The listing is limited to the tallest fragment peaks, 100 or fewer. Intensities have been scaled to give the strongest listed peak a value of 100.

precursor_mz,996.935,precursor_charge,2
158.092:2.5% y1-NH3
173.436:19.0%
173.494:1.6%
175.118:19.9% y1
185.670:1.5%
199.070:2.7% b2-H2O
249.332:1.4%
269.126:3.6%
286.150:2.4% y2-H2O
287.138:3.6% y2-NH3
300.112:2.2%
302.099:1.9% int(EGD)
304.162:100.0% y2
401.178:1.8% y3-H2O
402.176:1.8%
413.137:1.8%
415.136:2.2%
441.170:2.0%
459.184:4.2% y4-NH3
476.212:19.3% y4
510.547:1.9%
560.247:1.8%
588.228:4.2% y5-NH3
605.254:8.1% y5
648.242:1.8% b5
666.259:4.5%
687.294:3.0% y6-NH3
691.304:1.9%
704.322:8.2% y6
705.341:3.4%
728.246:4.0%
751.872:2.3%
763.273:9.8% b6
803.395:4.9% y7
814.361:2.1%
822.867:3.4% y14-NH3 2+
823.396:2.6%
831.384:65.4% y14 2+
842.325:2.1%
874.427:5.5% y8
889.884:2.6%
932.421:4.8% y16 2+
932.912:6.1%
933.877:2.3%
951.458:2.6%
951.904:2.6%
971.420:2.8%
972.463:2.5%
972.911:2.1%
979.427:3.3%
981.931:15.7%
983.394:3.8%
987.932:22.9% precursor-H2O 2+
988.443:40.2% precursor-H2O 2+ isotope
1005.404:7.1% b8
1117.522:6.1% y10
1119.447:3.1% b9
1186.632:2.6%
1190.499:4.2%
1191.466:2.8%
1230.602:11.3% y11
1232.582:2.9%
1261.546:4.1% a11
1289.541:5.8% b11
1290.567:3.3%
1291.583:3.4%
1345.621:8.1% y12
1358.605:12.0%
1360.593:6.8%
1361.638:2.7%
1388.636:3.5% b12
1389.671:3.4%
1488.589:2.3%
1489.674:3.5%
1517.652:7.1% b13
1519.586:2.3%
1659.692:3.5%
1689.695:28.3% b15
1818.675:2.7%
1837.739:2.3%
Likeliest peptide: [Acetyl]-SSDC[Carbamidomethyl]RDLENAVVEGDER, 0.90
Mods: acetylation on the N-terminus and carbamidomethylation on C4; Formula: C77H125N25O35S; Calculated monoisotopic mass: 1991.8491 Da; Intensity explained: 71%; Protein's organism: Fusobacterium nucleatum; Neutral mass: 1991.855 Da

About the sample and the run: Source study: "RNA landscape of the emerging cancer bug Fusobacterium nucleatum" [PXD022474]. Sample organism: Fusobacterium nucleatum subsp. nucleatum ATCC 23726. Experimental condition: strain: ATCC 23726. Peptides were produced with trypsin as the protease. Fragmentation was carried out by HCD, with Orbitrap Fusion as the instrument.